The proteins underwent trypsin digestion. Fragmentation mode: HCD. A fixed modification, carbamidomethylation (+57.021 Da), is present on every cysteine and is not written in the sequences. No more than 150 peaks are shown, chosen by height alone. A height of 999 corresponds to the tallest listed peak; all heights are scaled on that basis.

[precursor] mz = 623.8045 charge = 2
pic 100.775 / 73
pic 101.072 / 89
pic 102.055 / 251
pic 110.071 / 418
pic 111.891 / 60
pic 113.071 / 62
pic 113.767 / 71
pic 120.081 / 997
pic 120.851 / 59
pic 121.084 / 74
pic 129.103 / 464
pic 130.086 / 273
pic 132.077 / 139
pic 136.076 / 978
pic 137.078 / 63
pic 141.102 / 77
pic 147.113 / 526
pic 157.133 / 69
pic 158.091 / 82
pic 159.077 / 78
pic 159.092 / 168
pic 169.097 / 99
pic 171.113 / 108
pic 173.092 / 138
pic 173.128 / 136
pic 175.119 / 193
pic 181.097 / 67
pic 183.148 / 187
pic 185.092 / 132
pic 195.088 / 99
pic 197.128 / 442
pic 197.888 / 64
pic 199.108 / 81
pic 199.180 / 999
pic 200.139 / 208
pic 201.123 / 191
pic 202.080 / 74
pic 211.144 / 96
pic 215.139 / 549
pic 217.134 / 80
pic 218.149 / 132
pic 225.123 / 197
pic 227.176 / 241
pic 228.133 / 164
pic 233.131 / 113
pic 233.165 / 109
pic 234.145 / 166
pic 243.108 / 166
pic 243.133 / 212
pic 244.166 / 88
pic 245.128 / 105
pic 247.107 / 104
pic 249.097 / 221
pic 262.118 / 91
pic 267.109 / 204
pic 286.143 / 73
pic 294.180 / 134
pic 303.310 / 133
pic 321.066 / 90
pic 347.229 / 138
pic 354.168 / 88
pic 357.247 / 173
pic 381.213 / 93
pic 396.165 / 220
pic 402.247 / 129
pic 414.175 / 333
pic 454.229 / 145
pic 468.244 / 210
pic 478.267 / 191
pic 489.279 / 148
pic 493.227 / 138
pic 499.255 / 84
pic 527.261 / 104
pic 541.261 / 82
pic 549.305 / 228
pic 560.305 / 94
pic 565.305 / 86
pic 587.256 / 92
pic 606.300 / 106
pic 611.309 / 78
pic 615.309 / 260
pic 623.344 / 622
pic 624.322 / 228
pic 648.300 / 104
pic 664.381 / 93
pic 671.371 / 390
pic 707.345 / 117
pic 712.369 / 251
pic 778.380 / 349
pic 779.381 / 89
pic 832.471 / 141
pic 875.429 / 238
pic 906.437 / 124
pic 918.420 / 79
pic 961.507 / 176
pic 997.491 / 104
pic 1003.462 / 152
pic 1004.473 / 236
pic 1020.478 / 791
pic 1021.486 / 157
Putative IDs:
  ELEYYAMLSK [99%]
Error: -0.5 ppm
Bonds covered: 8 of 9
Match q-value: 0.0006
Source protein: Large ribosomal subunit protein eL30 (RPL30, A0A1D8PM75)
Species: Candida albicans
Precursor neutral mass: 1245.594 Da
Cleavage: one end was not made by the enzyme
Matched peaks: 147.113 [y1 +K], 234.145 [y2 +S], 347.229 [y3 +L], 478.267 [y4 +M], 549.305 [y5 +A], 712.369 [y6 +Y], 875.429 [y7 +Y], 1004.473 [y8 +E], 243.133 [b2 +EL], 129.103 [y1-H2O], 130.086 [y1-NH3], 225.123 [b2-H2O], 354.168 [b3-H2O], 102.055 [a1], 215.139 [a2], 136.076 [Imm-Y], 137.078 [Imm-Y M+1]